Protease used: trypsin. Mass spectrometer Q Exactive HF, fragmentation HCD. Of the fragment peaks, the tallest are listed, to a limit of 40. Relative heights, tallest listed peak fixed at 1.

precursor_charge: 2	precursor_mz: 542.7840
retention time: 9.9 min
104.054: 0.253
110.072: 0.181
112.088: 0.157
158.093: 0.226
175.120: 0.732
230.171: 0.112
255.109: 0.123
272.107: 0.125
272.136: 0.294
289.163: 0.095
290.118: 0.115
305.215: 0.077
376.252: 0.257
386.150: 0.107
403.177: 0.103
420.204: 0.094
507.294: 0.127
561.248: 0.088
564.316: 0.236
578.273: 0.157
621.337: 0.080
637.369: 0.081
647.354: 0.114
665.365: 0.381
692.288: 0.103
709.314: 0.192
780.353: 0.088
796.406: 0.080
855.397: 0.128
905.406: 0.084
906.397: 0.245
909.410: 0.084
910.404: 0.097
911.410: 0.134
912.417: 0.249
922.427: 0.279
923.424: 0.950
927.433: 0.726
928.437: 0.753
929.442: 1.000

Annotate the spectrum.
175.120 y1, 289.163 y2, 420.204 y3, 578.273 y5, 709.314 y6, 376.252 b1, 507.294 b2, 564.316 b3, 665.365 b4, 796.406 b5, 158.093 y1-NH3, 272.136 y2-NH3, 403.177 y3-NH3, 561.248 y5-NH3, 692.288 y6-NH3, 647.354 b4-H2O, 637.369 a4, 272.107 internal MGT-H2O, 290.118 internal MGT, 104.054 M immonium, 112.088 R-NH3 immonium, 305.215 whole tag

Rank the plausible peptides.
[TMTpro]-AMGTMNR (99%)